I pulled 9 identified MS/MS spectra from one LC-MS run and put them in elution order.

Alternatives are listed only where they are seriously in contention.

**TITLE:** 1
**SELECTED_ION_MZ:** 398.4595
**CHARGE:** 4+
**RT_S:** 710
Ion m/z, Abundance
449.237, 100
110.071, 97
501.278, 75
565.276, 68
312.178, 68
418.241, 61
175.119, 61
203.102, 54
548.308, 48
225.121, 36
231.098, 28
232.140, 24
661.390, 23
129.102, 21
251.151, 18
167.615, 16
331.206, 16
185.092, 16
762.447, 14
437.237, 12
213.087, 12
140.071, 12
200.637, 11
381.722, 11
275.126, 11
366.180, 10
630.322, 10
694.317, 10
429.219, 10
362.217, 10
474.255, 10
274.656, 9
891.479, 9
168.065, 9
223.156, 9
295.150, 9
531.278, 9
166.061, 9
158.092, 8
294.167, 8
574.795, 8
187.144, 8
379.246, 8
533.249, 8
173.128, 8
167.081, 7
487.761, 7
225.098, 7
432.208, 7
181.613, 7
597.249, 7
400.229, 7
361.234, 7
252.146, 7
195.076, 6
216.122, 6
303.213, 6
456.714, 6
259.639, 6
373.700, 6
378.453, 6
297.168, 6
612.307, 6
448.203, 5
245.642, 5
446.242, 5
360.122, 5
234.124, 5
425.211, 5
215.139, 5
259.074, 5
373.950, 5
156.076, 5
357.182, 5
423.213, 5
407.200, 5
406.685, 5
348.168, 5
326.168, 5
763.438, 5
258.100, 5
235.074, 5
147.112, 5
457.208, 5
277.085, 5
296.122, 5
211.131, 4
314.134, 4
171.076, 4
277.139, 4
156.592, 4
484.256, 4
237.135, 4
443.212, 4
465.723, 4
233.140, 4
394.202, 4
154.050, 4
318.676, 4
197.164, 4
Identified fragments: 110.071 = H immonium; 156.592 = y2 2+; 158.092 = y1-NH3; 175.119 = y1; 181.613 = b3-NH3 2+; 187.144 = internal TL-CO; 203.102 = internal ET-CO; 213.087 = internal ET-H2O; 215.139 = internal TL; 223.156 = internal LH-CO; 225.098 = internal HS; 225.121 = y3 2+; 231.098 = internal ET; 235.074 = internal SM[+15.9949]; 237.135 = internal VH; 251.151 = internal LH; 259.074 = internal M[+15.9949]E-H2O; 274.656 = y4 2+; 275.126 = internal HH; 277.085 = internal M[+15.9949]E; 294.167 = y2-H2O; 295.150 = y2-NH3; 312.178 = y2; 361.234 = b3-H2O; 362.217 = b3-NH3; 379.246 = b3; 381.722 = y6 2+; 394.202 = prec-NH3 4+; 406.685 = b7-NH3 2+; 425.211 = internal LHSS; 432.208 = y3-NH3; 437.237 = y7-H2O 2+; 446.242 = y7 2+; 449.237 = y3; 456.714 = b8-H2O 2+; 457.208 = b8-NH3 2+; 465.723 = b8 2+; 531.278 = y4-NH3; 548.308 = y4; 661.390 = y5; 891.479 = y7
Ranking: {"KLHSSM[+15.9949]ETLVHHR": "confident"}
Bond coverage: 8 of 12
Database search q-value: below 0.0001
Order not shown by the fragments: K1-H3, S4-M6

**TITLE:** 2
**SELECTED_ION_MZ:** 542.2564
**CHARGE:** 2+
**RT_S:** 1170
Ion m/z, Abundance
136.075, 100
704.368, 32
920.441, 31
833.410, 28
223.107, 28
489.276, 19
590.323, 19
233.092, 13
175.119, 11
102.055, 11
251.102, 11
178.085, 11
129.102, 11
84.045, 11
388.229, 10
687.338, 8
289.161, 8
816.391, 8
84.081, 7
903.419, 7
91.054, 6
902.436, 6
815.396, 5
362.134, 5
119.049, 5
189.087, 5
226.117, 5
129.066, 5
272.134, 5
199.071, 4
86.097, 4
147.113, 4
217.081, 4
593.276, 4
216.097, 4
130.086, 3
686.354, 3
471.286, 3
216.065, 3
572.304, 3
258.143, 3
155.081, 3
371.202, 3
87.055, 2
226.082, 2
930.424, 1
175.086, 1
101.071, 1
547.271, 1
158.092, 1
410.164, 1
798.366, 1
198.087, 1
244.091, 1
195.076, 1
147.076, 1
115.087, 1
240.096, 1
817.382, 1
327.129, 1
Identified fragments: 84.045 = E-H2O immonium; 87.055 = N immonium; 102.055 = E immonium; 136.075 = Y immonium; 158.092 = y1-NH3; 175.119 = y1; 189.087 = internal SE-CO; 198.087 = internal NT-H2O; 199.071 = internal SE-H2O; 216.097 = internal NT; 217.081 = internal SE; 223.107 = a2; 226.082 = internal EN-H2O; 233.092 = b2-H2O; 244.091 = internal EN; 251.102 = b2; 272.134 = y2-NH3; 289.161 = y2; 362.134 = b3-H2O; 371.202 = y3-NH3; 388.229 = y3; 489.276 = y4; 590.323 = y5; 686.354 = y6-H2O; 687.338 = y6-NH3; 704.368 = y6; 815.396 = y7-H2O; 833.410 = y7; 902.436 = y8-H2O; 903.419 = y8-NH3; 920.441 = y8
Ranking: {"YSENTTVNR": "confident"}
Bond coverage: 8 of 8
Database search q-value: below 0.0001
Order not shown by the fragments: none

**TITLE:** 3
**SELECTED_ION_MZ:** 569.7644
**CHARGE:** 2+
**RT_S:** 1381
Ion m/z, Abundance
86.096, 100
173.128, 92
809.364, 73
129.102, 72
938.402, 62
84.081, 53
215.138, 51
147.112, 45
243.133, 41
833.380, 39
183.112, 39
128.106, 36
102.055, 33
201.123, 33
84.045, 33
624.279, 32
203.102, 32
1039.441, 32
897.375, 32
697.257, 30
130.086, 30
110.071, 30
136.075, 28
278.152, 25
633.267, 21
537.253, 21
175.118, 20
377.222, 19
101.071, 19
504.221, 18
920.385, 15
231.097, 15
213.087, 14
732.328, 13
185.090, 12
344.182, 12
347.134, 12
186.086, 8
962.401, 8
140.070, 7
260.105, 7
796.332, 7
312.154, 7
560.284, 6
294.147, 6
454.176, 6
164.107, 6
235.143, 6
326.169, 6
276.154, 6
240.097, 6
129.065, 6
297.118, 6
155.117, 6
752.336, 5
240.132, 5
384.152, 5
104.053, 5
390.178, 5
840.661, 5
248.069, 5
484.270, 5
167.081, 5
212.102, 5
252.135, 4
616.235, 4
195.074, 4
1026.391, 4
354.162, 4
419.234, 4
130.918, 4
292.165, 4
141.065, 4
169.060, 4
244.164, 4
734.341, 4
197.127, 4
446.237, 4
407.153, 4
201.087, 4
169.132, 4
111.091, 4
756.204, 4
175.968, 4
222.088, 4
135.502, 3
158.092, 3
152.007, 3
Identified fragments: 84.045 = E-H2O immonium; 84.081 = K-NH3 immonium; 101.071 = Q immonium; 102.055 = E immonium; 104.053 = M immonium; 129.102 = y1-H2O; 130.086 = y1-NH3; 147.112 = y1; 173.128 = a2; 183.112 = b2-H2O; 201.123 = b2; 278.152 = y2; 312.154 = b3-H2O; 347.134 = internal SC[+57.0215]V; 377.222 = y3; 537.253 = y4; 624.279 = y5; 734.341 = y6-H2O; 752.336 = y6; 809.364 = y7; 920.385 = y8-H2O; 938.402 = y8; 1039.441 = y9
Ranking: {"VTEGQSC[+57.0215]VMK": "confident"}
Bond coverage: 9 of 9
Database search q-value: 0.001
Order not shown by the fragments: none

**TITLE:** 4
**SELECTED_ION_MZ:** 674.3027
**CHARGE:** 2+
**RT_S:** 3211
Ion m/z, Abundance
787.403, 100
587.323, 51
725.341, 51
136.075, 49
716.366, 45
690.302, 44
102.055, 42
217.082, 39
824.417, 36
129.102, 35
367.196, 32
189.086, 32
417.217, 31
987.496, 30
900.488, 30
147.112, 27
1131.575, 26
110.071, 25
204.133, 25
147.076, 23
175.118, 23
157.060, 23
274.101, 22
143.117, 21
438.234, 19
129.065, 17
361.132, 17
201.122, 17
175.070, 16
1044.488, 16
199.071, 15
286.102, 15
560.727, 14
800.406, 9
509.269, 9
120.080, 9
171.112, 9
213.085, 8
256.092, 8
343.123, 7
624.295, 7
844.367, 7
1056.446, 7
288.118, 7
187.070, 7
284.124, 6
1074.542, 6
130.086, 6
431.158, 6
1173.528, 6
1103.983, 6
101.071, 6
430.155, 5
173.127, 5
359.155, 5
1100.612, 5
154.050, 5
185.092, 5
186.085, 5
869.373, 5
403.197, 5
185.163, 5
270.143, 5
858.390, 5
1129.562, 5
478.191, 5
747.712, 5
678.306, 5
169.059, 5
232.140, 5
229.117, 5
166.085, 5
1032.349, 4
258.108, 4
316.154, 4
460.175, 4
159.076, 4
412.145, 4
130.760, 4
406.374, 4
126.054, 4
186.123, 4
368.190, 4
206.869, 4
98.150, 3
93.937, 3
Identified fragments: 102.055 = E immonium; 129.102 = y1-H2O; 130.086 = y1-NH3; 136.075 = Y immonium; 147.076 = a2; 147.112 = y1; 157.060 = b2-H2O; 175.070 = b2; 186.123 = y2-H2O; 204.133 = y2; 256.092 = internal SEG-H2O; 258.108 = internal DAA; 274.101 = internal SEG; 286.102 = b3-H2O; 288.118 = internal TDA; 343.123 = b4-H2O; 359.155 = internal TDAA; 361.132 = b4; 367.196 = y3; 438.234 = y4; 509.269 = y5; 624.295 = y6; 725.341 = y7; 824.417 = y8; 1044.488 = y10; 1173.528 = y11
Ranking: {"SSEGYVTDAAYGK": "fairly confident"}
Bond coverage: 11 of 12
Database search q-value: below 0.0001
Order not shown by the fragments: none

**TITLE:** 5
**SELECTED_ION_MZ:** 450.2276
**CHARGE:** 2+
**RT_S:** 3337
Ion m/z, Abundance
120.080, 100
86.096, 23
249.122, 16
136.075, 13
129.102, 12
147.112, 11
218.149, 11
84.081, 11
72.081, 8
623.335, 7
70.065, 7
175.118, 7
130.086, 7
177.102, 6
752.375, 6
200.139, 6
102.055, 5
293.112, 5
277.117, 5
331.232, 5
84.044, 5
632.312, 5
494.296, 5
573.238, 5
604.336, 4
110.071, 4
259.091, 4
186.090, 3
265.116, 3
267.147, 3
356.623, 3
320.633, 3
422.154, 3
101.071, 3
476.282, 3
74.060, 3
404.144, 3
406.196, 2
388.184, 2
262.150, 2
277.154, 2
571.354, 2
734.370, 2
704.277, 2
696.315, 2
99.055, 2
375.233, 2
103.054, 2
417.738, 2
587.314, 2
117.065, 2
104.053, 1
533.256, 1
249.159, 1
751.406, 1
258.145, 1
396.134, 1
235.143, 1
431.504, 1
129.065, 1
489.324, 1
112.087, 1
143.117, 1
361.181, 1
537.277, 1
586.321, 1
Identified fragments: 84.044 = E-H2O immonium; 84.081 = K-NH3 immonium; 86.096 = L/I immonium; 102.055 = E immonium; 120.080 = F immonium; 129.102 = y1-H2O; 130.086 = y1-NH3; 136.075 = Y immonium; 147.112 = y1; 200.139 = y2-H2O; 218.149 = y2; 249.122 = a2; 249.159 = internal YL-CO; 259.091 = internal EE; 265.116 = internal EY-CO; 277.117 = b2; 277.154 = internal YL; 293.112 = internal EY; 331.232 = y3; 388.184 = internal EYL-H2O; 404.144 = internal EEY-H2O; 406.196 = internal EYL; 422.154 = internal EEY; 476.282 = y4-H2O; 494.296 = y4; 623.335 = y5; 734.370 = y6-H2O; 752.375 = y6
Ranking: {"FEEYLAK": "confident"}
Bond coverage: 6 of 6
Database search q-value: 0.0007
Order not shown by the fragments: none

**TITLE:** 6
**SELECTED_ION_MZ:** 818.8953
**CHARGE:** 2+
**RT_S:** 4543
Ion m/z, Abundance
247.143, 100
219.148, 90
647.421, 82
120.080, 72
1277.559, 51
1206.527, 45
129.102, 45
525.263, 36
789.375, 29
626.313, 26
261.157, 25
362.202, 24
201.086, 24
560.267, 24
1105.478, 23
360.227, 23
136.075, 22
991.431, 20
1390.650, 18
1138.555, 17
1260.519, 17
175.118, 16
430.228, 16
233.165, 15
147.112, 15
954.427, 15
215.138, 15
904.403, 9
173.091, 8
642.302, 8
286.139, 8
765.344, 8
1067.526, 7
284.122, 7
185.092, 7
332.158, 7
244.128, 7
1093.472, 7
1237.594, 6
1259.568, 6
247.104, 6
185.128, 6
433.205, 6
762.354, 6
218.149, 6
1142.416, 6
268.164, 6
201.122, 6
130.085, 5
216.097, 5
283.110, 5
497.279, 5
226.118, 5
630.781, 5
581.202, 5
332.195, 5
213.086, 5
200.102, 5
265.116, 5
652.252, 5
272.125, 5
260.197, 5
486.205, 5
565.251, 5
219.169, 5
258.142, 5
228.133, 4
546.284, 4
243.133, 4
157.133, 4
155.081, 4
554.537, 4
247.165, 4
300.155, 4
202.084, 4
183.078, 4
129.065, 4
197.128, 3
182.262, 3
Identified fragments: 120.080 = F immonium; 129.102 = y1-H2O; 130.085 = y1-NH3; 136.075 = Y immonium; 147.112 = y1; 155.081 = internal AT-H2O; 157.133 = internal LA-CO; 173.091 = internal AT; 185.128 = internal LA; 216.097 = internal TN; 219.148 = a2; 244.128 = y2-NH3; 247.143 = b2; 261.157 = y2; 265.116 = internal YT; 332.195 = internal FLA; 360.227 = b3; 362.202 = y3; 525.263 = y4; 626.313 = y5; 789.375 = y6; 904.403 = y7; 991.431 = y8; 1105.478 = y9; 1206.527 = y10; 1277.559 = y11; 1390.650 = y12
Ranking: {"VFLATNSDYTYTNK": "confident"}
Bond coverage: 12 of 13
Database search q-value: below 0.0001
Order not shown by the fragments: V1-F2

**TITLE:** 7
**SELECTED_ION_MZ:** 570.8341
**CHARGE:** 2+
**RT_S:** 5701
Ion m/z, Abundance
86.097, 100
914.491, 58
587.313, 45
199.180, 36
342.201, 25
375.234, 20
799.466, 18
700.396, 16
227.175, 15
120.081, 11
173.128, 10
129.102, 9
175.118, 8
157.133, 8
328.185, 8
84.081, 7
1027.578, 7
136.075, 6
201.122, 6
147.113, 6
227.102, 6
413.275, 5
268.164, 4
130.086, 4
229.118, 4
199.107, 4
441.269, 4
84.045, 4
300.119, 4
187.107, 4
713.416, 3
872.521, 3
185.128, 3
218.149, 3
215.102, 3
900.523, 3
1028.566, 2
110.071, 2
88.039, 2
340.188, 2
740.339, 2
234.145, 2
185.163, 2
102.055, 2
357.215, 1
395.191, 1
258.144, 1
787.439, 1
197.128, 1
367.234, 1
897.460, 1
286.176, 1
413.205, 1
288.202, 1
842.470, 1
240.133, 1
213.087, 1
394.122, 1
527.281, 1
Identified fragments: 86.097 = L/I immonium; 88.039 = D immonium; 173.128 = internal SI-CO; 175.118 = y1; 187.107 = internal DV-CO; 199.180 = a2; 201.122 = internal SI; 213.087 = internal PD; 215.102 = internal DV; 227.175 = b2; 229.118 = internal ID; 288.202 = y2; 300.119 = internal PDS; 328.185 = internal IDV; 342.201 = b3; 375.234 = y3; 413.205 = internal IPDS; 413.275 = a4; 441.269 = b4; 587.313 = y5; 700.396 = y6; 799.466 = y7; 897.460 = y8-NH3; 914.491 = y8; 1027.578 = y9
Ranking: {"IIDVIPDSIR": "confident"}
Bond coverage: 8 of 9
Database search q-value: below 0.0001
Order not shown by the fragments: P6-D7

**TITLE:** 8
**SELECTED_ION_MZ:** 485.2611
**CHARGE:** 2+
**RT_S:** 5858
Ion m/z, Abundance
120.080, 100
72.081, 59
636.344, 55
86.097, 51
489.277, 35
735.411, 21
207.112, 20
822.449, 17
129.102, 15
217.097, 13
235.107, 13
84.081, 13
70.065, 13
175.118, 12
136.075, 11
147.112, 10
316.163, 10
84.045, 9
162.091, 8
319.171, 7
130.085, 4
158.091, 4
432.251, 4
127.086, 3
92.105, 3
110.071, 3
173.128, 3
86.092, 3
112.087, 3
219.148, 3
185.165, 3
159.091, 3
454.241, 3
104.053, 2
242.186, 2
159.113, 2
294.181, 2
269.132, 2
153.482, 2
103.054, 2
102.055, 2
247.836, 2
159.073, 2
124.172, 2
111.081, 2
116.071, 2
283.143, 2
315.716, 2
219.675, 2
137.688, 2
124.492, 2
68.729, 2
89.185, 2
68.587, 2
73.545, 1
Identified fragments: 72.081 = V immonium; 86.097 = L/I immonium; 112.087 = R-NH3 immonium; 120.080 = F immonium; 158.091 = y1-NH3; 175.118 = y1; 207.112 = a2; 217.097 = b2-H2O; 235.107 = b2; 316.163 = b3-H2O; 319.171 = y3; 432.251 = y4; 489.277 = y5; 636.344 = y6; 735.411 = y7; 822.449 = y8
Ranking: {"FSVFGLGSR": "confident"}
Bond coverage: 7 of 8
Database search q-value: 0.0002
Order not shown by the fragments: G7-S8

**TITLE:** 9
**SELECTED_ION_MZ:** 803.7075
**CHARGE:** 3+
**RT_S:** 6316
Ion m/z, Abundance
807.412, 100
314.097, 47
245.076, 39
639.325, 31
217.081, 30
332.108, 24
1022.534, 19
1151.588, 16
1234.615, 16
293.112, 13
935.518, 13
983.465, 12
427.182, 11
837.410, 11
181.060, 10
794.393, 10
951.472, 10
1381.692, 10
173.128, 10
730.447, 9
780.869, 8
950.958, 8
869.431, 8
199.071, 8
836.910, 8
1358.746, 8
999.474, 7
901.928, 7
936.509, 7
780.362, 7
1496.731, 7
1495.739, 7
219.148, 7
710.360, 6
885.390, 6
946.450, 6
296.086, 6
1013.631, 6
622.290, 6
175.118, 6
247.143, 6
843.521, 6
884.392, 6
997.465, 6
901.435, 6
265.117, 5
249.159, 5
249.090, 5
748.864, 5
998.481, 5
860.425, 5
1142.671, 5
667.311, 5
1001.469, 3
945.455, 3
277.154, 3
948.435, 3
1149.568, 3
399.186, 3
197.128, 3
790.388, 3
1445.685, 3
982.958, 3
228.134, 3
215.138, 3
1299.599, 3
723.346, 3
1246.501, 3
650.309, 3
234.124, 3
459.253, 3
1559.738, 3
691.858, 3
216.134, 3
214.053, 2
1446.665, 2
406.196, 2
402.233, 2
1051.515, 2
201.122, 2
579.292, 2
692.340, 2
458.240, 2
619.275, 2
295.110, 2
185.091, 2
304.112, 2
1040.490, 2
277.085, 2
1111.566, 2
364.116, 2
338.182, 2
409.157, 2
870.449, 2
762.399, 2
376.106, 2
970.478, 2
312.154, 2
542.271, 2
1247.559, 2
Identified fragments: 173.128 = internal SL-CO; 175.118 = y1; 201.122 = internal SL; 216.134 = internal SK; 217.081 = a2; 245.076 = b2; 249.090 = internal M[+15.9949]E-CO; 249.159 = internal LY-CO; 265.117 = internal YE-CO; 277.085 = internal M[+15.9949]E; 277.154 = internal LY; 293.112 = internal YE; 295.110 = internal FM[+15.9949]; 304.112 = a3; 314.097 = b3-H2O; 332.108 = b3; 338.182 = y2; 364.116 = internal M[+15.9949]ES; 406.196 = internal LYE; 427.182 = b4-H2O; 542.271 = y4; 639.325 = y5; 710.360 = y6; 723.346 = y12 2+; 780.362 = y13 2+; 780.869 = y13 2+ isotope; 790.388 = y7-NH3; 807.412 = y7; 836.910 = y14 2+; 837.410 = y14 2+ isotope; 869.431 = y15-CH4SO 2+; 901.435 = y15 2+; 901.928 = y15 2+ isotope; 950.958 = y16-CH4SO 2+; 982.958 = y16 2+; 1022.534 = y9; 1151.588 = y10; 1234.615 = y11-CH4SO; 1381.692 = y12-CH4SO; 1445.685 = y12; 1559.738 = y13
Ranking: {"DESLYEINFM[+15.9949]ESKPAPGFYR": "confident"}
Bond coverage: 15 of 19
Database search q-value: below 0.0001
Order not shown by the fragments: D1-E2, F9-M10, S12-K13, G17-F18
Another precursor seems to contribute: NLHGDSPYLIM[+15.9949]FGPDIC[+57.0215]GPGTK (3+, m/z 802.38): 228.134 = b2; 402.233 = y4; 459.253 = y5; 884.392 = b8; 997.465 = b9; 1001.469 = y10

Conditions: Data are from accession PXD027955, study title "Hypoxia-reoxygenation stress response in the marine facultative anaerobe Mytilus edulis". The biological material was derived from Mytilus edulis. Digestive gland mitochondria; Pro-Q Diamond phosphoprotein enrichment; short SDS-PAGE, in-gel reduction, alkylation, trypsin digestion, StageTip cleanup; nano-LC reversed phase ESI-MS/MS on Q Exactive Plus, label-free. Sample conditions: material: digestive gland mitochondria; extract: phosphoprotein enrichment; treatment: normoxic control. Digestion protease: trypsin.